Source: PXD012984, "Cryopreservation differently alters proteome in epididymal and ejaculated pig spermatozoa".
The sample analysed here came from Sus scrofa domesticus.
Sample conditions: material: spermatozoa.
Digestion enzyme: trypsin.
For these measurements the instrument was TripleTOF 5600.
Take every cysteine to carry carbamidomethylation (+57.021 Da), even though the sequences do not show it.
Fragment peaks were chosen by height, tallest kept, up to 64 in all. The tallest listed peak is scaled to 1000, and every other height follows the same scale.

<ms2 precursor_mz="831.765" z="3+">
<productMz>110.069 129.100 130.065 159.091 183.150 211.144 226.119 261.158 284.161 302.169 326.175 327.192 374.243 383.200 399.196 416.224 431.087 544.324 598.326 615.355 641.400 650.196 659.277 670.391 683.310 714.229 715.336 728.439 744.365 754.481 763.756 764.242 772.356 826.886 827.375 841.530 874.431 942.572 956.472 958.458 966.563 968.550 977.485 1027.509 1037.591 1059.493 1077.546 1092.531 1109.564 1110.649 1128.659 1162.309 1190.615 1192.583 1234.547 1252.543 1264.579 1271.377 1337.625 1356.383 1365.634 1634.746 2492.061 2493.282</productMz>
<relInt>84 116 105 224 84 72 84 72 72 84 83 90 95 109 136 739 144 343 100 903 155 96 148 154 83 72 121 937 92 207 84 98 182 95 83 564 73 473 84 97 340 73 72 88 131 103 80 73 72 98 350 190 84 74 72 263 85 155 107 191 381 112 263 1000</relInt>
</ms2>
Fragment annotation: W immonium at 159.091, b3-18 at 284.161, b3 at 302.169, y4-17 at 399.196, y4 at 416.224, y5 at 544.324, y6-17 at 598.326, y6 at 615.355, b12^2 at 683.310, y7 at 728.439, b14^2 at 826.886, y8 at 841.530, b15-18^2 at 874.431, y9 at 942.572, b9 at 977.485, b10 at 1092.531, y10-18 at 1110.649, y10 at 1128.659, y21^2 at 1190.615, b11-18 at 1234.547, b11 at 1252.543, b12 at 1365.634, b14-18 at 1634.746, precursor at 2493.282
Peptide: ISTYEGPKTDCIWTILAKPGSR, 0.99
Calculated mass: 2492.2733 Da | Backbone bonds with an ion: 12 of 21 | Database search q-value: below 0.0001 | Neutral mass: 2492.273 Da